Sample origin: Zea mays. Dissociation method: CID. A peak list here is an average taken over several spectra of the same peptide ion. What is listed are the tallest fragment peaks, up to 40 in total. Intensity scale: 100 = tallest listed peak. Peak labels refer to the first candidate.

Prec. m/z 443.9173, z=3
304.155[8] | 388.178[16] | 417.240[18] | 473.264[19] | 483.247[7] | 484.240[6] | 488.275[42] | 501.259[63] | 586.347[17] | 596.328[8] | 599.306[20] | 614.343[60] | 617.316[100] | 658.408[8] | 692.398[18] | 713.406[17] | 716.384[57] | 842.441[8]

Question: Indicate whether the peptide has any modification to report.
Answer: No, none.

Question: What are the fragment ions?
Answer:
* 304.155 = y2
* 417.240 = y3
* 488.275 = y4
* 617.316 = y5
* 716.384 = y6
* 388.178 = b4
* 501.259 = b5
* 614.343 = b6
* 713.406 = b7
* 842.441 = b8
* 599.306 = y5-H2O
* 483.247 = b5-H2O
* 596.328 = b6-H2O
* 473.264 = a5
* 586.347 = a6

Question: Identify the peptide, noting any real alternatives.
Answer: KGSDILVEALER (99%)

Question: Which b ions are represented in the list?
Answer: b4, b5, b6, b7 and b8.